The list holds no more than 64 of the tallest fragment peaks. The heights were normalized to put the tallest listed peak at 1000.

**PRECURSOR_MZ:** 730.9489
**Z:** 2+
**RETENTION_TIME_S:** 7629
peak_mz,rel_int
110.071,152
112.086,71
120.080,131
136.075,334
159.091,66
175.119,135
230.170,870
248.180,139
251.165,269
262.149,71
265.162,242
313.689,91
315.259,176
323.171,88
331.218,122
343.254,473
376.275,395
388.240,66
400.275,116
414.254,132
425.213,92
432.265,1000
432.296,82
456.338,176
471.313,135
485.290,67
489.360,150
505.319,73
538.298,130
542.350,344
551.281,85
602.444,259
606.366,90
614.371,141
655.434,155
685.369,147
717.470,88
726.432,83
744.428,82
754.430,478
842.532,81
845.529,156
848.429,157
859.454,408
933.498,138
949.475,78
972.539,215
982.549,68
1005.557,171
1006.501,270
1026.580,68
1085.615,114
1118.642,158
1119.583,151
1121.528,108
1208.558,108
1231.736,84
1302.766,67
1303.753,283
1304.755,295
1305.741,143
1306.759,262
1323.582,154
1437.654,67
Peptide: (tmt)-LLC(cam)GADILK(tmt) [firm, 99%]
Mods: a TMT 6/10/11-plex tag on the N-terminus, carbamidomethylation on C3 and a TMT 6/10/11-plex tag on K9 | Monoisotopic mass: 1459.8838 Da | Error: -0.4 ppm | Matched intensity: 33% | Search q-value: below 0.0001 | Protein: Nicotinamide-nucleotide adenylyltransferase (NMNAT3, A0ABI7XRB7) | Species: Felis catus | Order not shown by the fragments: G4-A5
Ion assignments: 376.275 is y(1), 489.360 is y(2), 602.444 is y(3), 717.470 is y(4), 845.529 is y(6), 1005.557 is y(7), 1118.642 is y(8), 343.254 is b(1), 456.338 is b(2), 744.428 is b(5), 859.454 is b(6), 972.539 is b(7), 1085.615 is b(8), 315.259 is a(1), 230.170 is whole tag

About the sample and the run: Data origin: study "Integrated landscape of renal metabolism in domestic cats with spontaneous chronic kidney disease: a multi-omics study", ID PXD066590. Sample from Felis catus. Experimental condition: material: kidney cortex. Protease: trypsin. Spectra from Orbitrap Fusion Lumos.